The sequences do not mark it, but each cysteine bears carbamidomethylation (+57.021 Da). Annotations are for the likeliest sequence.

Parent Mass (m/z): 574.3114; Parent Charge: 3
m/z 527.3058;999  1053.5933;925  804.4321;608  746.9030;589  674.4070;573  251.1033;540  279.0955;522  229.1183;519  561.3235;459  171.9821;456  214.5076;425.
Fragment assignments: 527.3058 [y9 2+]; 1053.5933 [y9]; 746.9030 [y12 2+]; 674.4070 [y6]; 251.1033 [DY-CO internal]; 279.0955 [DY internal]; 229.1183 [b2]; 561.3235 [y5]
Possible peptides:
* IDYYIHELLVDTVK, 0.90
Formula: C81H125N17O24 | Error: +2.3 ppm | Matched intensity: 77% | Cleavages seen: 4 of 13 | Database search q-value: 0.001 | Source protein: Glucosidase II subunit alpha (RvY_07925-1, A0A1D1V411) | Residues: 41-54 | Neutral mass: 1719.912 Da | Residues the ladder does not order: I1-D2, Y3-I5, H6-L8, V10-K14

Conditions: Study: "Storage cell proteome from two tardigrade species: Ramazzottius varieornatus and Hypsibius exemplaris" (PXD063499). Species listed for the study: Ramazzottius varieornatus and Hypsibius exemplaris. Conditions of this sample: material: storage cells; treatment: starved 48 h. Protein digestion was performed with trypsin. Which instrument and fragmentation? Orbitrap Exploris 480 and HCD.